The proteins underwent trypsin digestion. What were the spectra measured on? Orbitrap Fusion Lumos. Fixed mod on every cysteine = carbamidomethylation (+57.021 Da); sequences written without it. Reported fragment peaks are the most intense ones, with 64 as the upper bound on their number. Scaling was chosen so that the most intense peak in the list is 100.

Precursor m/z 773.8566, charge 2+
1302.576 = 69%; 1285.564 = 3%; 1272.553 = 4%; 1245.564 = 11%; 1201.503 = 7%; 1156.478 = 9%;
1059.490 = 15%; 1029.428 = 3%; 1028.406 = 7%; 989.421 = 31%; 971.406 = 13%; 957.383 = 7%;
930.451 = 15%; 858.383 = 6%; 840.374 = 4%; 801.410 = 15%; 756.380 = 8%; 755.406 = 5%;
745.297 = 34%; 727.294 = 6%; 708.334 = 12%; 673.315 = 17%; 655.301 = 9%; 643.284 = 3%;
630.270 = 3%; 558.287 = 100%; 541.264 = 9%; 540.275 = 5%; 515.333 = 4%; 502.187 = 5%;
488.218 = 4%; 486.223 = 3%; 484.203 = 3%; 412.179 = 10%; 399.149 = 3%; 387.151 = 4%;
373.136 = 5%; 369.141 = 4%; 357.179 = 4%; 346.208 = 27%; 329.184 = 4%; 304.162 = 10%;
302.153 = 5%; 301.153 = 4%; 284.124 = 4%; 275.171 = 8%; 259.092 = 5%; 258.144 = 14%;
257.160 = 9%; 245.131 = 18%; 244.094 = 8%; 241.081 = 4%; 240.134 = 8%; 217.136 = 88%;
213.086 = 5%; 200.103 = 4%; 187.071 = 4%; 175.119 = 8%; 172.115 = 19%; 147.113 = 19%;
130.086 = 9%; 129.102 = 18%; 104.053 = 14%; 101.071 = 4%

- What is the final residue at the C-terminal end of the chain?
  Lysine [K].

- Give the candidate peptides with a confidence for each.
  #1 MLGGEEEKDPDAQK | 99%

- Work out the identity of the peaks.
  558.287 (y5); 217.136 (a2); 1302.576 (y12); 989.421 (b9); 346.208 (y3); 147.113 (y1); 129.102 (y1-H2O); 245.131 (b2); 673.315 (y6); 930.451 (y8); 801.410 (y7); 1059.490 (y9); 104.053 (immonium M); 258.144 (y2-NH3); 971.406 (b9-H2O); 708.334 (y13²⁺); 1245.564 (y11); 412.179 (int(PDAQ)); 541.264 (y5-NH3); 655.301 (y6-H2O); 130.086 (y1-NH3); 257.160 (y2-H2O); 275.171 (y2); 244.094 (int(GGE)); 1201.503 (b11); 213.086 (int(DP)); 540.275 (y5-H2O); 302.153 (b3); 373.136 (int(GGEE)); 259.092 (int(EE)); 101.071 (immonium Q); 187.071 (int(GE)); 200.103 (int(AQ)); 357.179 (int(LGGE)); 241.081 (int(EE-H2O)); 488.218 (b5); 284.124 (int(PDA)); 329.184 (y3-NH3); 643.284 (y12-NH3²⁺); 399.149 (int(DPDA))

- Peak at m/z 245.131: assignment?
  The m/z 245.131 peak is b2, meaning the first 2 residues (ML), charge 1+.

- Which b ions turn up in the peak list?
  b2, b3, b5, b9 and b11.

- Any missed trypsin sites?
  The chain stayed uncut after K8, which makes 1.